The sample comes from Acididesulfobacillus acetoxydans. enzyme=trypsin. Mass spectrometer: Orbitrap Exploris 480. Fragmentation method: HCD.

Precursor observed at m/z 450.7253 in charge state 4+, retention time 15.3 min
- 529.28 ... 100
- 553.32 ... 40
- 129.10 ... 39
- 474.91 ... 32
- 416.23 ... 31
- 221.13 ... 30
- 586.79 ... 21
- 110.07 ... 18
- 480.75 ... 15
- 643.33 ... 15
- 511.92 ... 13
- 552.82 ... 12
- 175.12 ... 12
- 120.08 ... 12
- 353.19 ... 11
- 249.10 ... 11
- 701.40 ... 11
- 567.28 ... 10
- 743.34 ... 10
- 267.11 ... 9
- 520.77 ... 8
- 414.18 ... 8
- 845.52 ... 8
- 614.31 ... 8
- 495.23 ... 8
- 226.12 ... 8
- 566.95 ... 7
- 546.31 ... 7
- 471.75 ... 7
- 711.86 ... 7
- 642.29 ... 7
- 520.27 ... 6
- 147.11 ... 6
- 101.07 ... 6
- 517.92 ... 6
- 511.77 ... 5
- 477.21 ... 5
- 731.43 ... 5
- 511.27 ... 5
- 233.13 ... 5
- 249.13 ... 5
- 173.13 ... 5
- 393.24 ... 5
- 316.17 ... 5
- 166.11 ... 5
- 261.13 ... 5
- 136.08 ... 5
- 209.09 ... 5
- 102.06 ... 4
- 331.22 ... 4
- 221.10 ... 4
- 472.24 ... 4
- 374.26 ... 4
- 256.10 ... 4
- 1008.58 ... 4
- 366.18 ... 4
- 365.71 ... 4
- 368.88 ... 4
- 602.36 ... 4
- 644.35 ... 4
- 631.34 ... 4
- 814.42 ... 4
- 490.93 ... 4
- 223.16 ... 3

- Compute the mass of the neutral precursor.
  1798.872 Da, i.e. (m/z − 1.00728) × 4.

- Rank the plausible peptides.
  TFEHIDPETVGNERR - near certain, 99%

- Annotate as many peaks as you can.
  175.12 y1+
331.22 y2+
166.11 y2++
631.34 y5+
316.17 y5++
365.71 y6++
416.23 y7++
480.75 y8++
529.28 y9++
353.19 y9+++
586.79 y10++
643.33 y11++
711.86 y12++
474.91 y12+++
517.92 y13+++
566.95 y14+++
249.13 b2+
743.34 b6+
614.31 y5-NH3+
814.42 y7-NH3+
471.75 y8-H2O++
472.24 y8-NH3++
520.27 y9-H2O++
520.77 y9-NH3++
221.13 a2+
249.10 EH-H2O internal
267.11 EH internal
366.18 HID internal
414.18 FEH internal
495.23 EHID internal
102.06 imm(E)
110.07 imm(H)
120.08 imm(F)
567.28 y14+++ isotope

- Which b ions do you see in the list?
  b2 and b6.